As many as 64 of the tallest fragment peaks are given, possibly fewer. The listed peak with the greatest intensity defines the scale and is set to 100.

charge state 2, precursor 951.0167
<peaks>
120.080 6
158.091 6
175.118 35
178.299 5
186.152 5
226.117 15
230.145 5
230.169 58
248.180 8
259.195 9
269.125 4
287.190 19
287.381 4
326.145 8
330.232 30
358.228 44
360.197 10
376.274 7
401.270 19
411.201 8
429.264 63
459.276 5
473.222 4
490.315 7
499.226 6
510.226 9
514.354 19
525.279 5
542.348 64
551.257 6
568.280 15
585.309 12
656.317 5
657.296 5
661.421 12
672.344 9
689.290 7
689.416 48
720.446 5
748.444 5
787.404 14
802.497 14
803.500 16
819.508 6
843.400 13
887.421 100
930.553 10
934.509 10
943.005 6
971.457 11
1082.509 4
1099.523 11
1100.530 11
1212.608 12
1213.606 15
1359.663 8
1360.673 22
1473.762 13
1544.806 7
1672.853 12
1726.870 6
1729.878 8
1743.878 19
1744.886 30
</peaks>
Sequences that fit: {"(tmt)-GAALFLQQGNSPQGQR": "99%"}
Molecular formula: C79[13C]4H134N25[15N]O25 | Monoisotopic mass: 1900.0118 Da | Intensity explained: 61% | Backbone bonds with an ion: 12 of 15 | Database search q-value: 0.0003 | Protein: Protein phosphatase Slingshot homolog 1 (Ssh1, Q76I79) | Location: 47-62 | Organism: Mus musculus | Observed mass: 1900.019 Da
Ions assigned: 120.080 imm. F | 158.091 y1-17 | 175.118 y1 | 226.117 internal PQ | 230.169 intact tag | 259.195 a1 | 287.190 b1 | 330.232 a2 | 358.228 b2 | 360.197 y3 | 401.270 a3 | 429.264 b3 | 514.354 a4 | 542.348 b4 | 568.280 y5-17 | 585.309 y5 | 661.421 a5 | 672.344 y6 | 689.416 b5 | 802.497 b6 | 843.400 y8 | 930.553 b7 | 971.457 y9 | 1082.509 y10-17 | 1099.523 y10 | 1100.530 y10 13C | 1212.608 y11 | 1213.606 y11 13C | 1359.663 y12

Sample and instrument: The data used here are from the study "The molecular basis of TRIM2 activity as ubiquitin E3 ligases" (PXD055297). Organisms in this study: Homo sapiens and Mus musculus. The sample: method: TMT isobaric labelling, high pH reversed-phase fractionation, nanoLC-MS/MS DDA; fraction: fraction 3. The sample was digested using trypsin. These are HCD spectra.